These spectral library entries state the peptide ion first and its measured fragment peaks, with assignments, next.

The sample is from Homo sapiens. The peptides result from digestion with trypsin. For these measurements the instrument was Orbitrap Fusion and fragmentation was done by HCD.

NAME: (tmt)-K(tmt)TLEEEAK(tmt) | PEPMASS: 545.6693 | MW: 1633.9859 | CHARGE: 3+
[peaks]
| 136.415 | 12 |
| 136.499 | 12 |
| 173.455 | 75 |
| 173.465 | 28 |
| 176.160 | 23 |
| 230.170 | 146 | = tag ion
| 280.220 | 23 |
| 294.217 | 32 | = b1++
| 330.744 | 34 |
| 335.737 | 13 | = b2-H2O++
| 344.741 | 87 | = b2++
| 376.275 | 66 | = y1+
| 379.270 | 12 |
| 387.286 | 67 |
| 401.283 | 62 | = b3++
| 404.039 | 12 |
| 429.302 | 16 | = y2-H2O+
| 430.304 | 18 |
| 447.312 | 116 | = y2+
| 451.808 | 46 |
| 465.805 | 173 | = b4++
| 516.330 | 35 |
| 521.977 | 17 |
| 530.326 | 111 | = b5++
| 530.995 | 66 |
| 539.331 | 23 |
| 539.666 | 126 | = precursor-H2O+++
| 552.364 | 22 |
| 558.344 | 13 | = y3-H2O+
| 576.357 | 101 | = y3+
| 580.850 | 24 |
| 587.430 | 21 | = b1+
| 594.848 | 131 | = b6++
| 616.368 | 12 |
| 630.368 | 73 | = b7++
| 639.371 | 62 |
| 702.917 | 15 |
| 703.420 | 74 |
| 705.398 | 140 | = y4+
| 717.426 | 16 |
| 724.421 | 14 |
| 729.930 | 42 |
| 730.431 | 77 |
| 738.435 | 54 |
| 738.938 | 702 |
| 739.438 | 999 |
| 753.437 | 23 |
| 801.564 | 17 | = b3+
| 834.441 | 105 | = y5+
| 930.604 | 22 | = b4+
| 947.523 | 33 | = y6+
| 1030.565 | 13 | = y7-H2O+
| 1031.564 | 18 |
| 1048.565 | 40 | = y7+
| 1059.645 | 21 | = b5+
| 1188.686 | 17 | = b6+
| 1189.688 | 19 | = b6+ iso1
| 1248.704 | 16 |
| 1259.725 | 23 | = b7+
| 1318.753 | 55 |
| 1320.740 | 77 |
| 1324.755 | 13 |
| 1325.751 | 16 |
| 1326.756 | 25 |
//
Match confidence: 99%

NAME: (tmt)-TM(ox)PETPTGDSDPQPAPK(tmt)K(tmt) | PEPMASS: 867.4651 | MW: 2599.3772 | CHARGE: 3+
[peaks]
| 115.087 | 72 |
| 138.054 | 29 |
| 173.451 | 48 |
| 173.461 | 248 |
| 226.118 | 136 | = int PQ
| 230.170 | 174 | = tag ion
| 248.180 | 127 |
| 331.217 | 51 | = b1+
| 371.156 | 34 | = int PTGD
| 376.275 | 55 | = y1+
| 414.255 | 35 | = b2-CH4SO+
| 415.796 | 150 | = y3++
| 478.252 | 126 | = b2+
| 499.341 | 53 |
| 499.842 | 538 | = y5++
| 555.204 | 31 |
| 555.357 | 32 | = y6-NH3++
| 563.871 | 35 | = y6++
| 573.215 | 69 | = int PTGDSD
| 594.879 | 64 |
| 611.896 | 120 |
| 612.398 | 999 | = y7++
| 640.351 | 44 | = b4-CH4SO+
| 704.349 | 71 | = b4+
| 705.426 | 40 |
| 713.430 | 74 | = y9++
| 741.401 | 115 | = b5-CH4SO+
| 758.379 | 81 |
| 774.460 | 39 |
| 784.736 | 34 |
| 805.395 | 184 | = b5+
| 830.586 | 292 | = y3+
| 835.443 | 33 |
| 840.461 | 39 |
| 844.561 | 33 |
| 845.795 | 47 |
| 846.134 | 572 | = precursor-CH4SO+++
| 852.792 | 29 |
| 861.459 | 79 | = precursor-H2O+++
| 898.503 | 61 | = y13++
| 900.361 | 37 |
| 901.619 | 76 | = y4+
| 942.988 | 40 |
| 949.025 | 40 | = y14++
| 997.672 | 52 |
| 998.676 | 520 | = y5+
| 1062.075 | 90 | = y16++
| 1067.668 | 33 |
| 1068.674 | 49 |
| 1069.672 | 50 |
| 1111.546 | 89 | = b9-CH4SO+
| 1175.540 | 80 | = b9+
| 1176.576 | 61 |
| 1190.130 | 55 |
| 1221.634 | 55 |
| 1222.631 | 85 |
| 1223.789 | 129 | = y7+
| 1262.565 | 30 | = b10+
| 1313.605 | 459 | = b11-CH4SO+
| 1359.603 | 43 | = b11-H2O+
| 1377.603 | 368 | = b11+
| 1538.714 | 33 | = b13-CH4SO+
| 1602.715 | 30 | = b13+
| 1929.678 | 45 |
//
Match confidence: 99%